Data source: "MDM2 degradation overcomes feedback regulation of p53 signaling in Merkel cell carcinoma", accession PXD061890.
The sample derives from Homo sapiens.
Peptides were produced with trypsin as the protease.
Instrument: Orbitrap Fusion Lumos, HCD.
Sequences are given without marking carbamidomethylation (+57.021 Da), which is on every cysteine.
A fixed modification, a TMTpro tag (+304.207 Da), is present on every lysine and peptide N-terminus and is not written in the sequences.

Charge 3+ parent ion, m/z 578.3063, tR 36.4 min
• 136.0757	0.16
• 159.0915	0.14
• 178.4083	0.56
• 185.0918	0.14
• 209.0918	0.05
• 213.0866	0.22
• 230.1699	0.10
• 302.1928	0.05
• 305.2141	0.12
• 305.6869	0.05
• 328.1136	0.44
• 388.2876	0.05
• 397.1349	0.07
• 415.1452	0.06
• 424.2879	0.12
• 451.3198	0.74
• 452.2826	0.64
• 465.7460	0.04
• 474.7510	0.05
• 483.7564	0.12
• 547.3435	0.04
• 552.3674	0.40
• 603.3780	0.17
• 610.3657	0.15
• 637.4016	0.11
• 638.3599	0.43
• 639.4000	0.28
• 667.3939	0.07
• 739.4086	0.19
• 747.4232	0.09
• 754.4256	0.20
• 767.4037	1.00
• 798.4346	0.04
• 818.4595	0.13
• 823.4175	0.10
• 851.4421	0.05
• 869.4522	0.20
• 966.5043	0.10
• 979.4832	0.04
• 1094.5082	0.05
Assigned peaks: 451.32 is y1+ +K, 552.37 is y2+ +T, 639.40 is y3+ +S, 754.43 is y4+ +D, 869.45 is y5+ +D, 966.50 is y6+ +P, 483.76 is y6++, 452.28 is b1+ +F, 638.36 is b2+ +W, 767.40 is b3+ +E, 979.48 is b5+ +PD, 1094.51 is b6+ +D, 851.44 is y5-H2O+, 474.75 is y6-H2O++, 424.29 is a1+, 610.37 is a2+, 739.41 is a3+, 185.09 is internal PD-CO, 213.09 is internal PD, 328.11 is internal PDD, 415.15 is internal PDDS, 159.09 is W immonium, 305.21 is tag ion
Peptide: FWEPDDSTK
Estimated confidence: firm, 99%
Modified residues: only the fixed ones | Precursor error: +0.3 ppm | Share of listed intensity explained: 76% | Organism: Homo sapiens | Residues the ladder does not order: none